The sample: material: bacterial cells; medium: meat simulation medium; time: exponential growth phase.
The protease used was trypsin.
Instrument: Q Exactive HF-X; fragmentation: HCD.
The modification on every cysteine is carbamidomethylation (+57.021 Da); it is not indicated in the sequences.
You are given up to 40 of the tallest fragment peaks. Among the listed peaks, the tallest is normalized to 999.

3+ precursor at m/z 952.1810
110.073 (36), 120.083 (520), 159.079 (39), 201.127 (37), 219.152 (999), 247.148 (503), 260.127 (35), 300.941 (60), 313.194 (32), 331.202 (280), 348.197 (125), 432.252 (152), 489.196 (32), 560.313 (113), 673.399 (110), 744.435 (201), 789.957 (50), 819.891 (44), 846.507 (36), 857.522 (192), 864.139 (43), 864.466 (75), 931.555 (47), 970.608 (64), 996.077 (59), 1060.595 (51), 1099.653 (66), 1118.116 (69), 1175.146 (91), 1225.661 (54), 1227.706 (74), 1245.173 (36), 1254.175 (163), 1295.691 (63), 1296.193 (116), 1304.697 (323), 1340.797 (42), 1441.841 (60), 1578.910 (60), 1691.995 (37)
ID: FVTGTNDEEAVLHTIQEILALQTPSK, probability 0.99
PTMs: none
Monoisotopic mass: 2853.4760 Da
Mass error: +15.8 ppm
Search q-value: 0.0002
Measured neutral mass: 2853.521 Da
Order taken from the database: F1-V2, A10-V11, P24-K26
Fragment ions:
  219.152 a2+
  120.083 imm(F)
  247.148 b2+
  1304.697 y24++
  331.202 y3+
  744.435 y7+
  857.522 y8+
  1254.175 y23++
  432.252 y4+
  348.197 b3+
  1296.193 y24-NH3++
  560.313 y5+
  673.399 y6+
  1175.146 y21++
  1227.706 y11+
  1118.116 y20++
  1099.653 y10+
  970.608 y9+
  1295.691 y24-H2O++
  1578.910 y14+
  1441.841 y13+
  996.077 y18++
  1225.661 y22++
  1060.595 y19++
  789.957 y14++
  931.555 y17++
  1340.797 y12+
  159.079 TG internal
  201.127 VT internal
  1691.995 y15+
  846.507 y15++
  1245.173 y23-H2O++
  110.073 imm(H)
  260.127 TGT internal
  313.194 y3-H2O+